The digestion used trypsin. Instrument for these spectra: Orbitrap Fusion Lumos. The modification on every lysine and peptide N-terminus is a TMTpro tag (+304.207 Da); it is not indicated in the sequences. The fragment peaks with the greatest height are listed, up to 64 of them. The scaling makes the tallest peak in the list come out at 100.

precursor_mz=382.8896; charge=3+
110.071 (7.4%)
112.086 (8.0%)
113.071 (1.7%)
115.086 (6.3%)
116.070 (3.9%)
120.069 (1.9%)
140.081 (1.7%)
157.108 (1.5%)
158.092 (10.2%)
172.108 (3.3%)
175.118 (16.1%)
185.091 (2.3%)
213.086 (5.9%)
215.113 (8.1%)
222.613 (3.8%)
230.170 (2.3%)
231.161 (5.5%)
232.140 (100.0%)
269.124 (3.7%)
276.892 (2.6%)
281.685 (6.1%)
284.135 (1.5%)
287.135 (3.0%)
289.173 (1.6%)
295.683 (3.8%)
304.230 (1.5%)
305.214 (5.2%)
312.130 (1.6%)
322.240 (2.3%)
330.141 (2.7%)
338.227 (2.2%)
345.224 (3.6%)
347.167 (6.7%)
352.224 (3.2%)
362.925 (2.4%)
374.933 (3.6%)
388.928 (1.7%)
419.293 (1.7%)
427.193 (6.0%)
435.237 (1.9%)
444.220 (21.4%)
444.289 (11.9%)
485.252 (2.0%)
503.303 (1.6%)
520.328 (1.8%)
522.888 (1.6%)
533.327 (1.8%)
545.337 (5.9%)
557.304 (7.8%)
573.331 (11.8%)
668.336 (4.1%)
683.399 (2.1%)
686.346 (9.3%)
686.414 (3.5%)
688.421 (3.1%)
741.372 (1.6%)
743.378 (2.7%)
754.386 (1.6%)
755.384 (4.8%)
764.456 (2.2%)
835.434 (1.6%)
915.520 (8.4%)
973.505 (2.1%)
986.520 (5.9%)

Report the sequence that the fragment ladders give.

The precursor's neutral mass is 1145.647 Da, given m/z 382.8896 and charge 3+.

y ladder, read from the C-terminal end, beginning with water plus a proton (19.018):
y1 175.118: +156.100 = R
y2 232.140: +57.022 = G
y3 347.167: +115.027 = D
y4 444.220: +97.053 = P
y5 557.304: +113.084 = L/I
y6 686.346: +129.042 = E
Last y ion to MH+: 460.31 = R with the terminal +304.21

The sequence assigned to this spectrum is RELPDGR, and its computed mass is 1145.648 Da. Note that the steps do not separate L from I.

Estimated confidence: near certain, 99%
Matched peaks:
112.086  immonium R-17
157.108  y1-18
158.092  y1-17
175.118  y1
185.091  internal PD-28
213.086  internal PD
215.113  y2-17
222.613  y4^2+
231.161  b1^2+
232.140  y2
295.683  b2^2+
305.214  tag ion
330.141  y3-17
347.167  y3
352.224  b3^2+
427.193  y4-17
444.220  y4
557.304  y5
573.331  b2-17
668.336  y6-18
686.346  y6
686.414  b3-17
915.520  b5